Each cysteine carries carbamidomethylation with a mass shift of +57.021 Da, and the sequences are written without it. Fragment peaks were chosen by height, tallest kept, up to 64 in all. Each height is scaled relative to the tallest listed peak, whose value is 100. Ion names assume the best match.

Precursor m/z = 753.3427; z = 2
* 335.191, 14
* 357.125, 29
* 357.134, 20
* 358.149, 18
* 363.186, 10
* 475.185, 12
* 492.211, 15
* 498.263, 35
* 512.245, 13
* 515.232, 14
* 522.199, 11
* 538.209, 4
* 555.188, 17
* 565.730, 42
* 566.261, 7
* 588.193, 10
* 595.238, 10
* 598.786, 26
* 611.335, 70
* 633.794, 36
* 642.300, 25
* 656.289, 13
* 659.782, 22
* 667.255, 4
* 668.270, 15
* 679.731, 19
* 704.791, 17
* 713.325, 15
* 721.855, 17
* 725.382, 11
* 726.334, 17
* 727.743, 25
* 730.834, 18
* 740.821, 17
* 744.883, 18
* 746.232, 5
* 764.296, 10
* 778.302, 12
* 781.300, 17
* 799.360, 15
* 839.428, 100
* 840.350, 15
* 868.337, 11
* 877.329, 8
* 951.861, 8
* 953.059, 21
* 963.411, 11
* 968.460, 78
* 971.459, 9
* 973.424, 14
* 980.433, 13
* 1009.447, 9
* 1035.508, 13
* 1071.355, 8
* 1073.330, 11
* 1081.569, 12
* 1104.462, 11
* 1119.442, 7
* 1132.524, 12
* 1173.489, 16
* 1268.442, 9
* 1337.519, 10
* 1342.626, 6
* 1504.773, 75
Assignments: 335.19 = y3 +STK | 498.26 = y4 +Y | 611.34 = y5 +L | 725.38 = y6 +N | 839.43 = y7 +N | 968.46 = y8 +E | 566.26 = y9++ +Y | 538.21 = b5 | 667.26 = b6 +E | 781.30 = b7 +N | 357.13 = b4-H2O | 877.33 = b8-H2O
Proposed peptide: GQ[+0.9840]STYENNLYSTK (95%)
Elemental formula: C64H96N16O26 | Monoisotopic mass: 1504.6682 Da | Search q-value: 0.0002 | Observed mass: 1504.671 Da

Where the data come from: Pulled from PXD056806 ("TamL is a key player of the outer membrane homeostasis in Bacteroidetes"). Taxonomy: Flavobacterium johnsoniae. Experimental condition: medium: CYE medium. Proteolysis: trypsin. Data were collected on timsTOF Pro.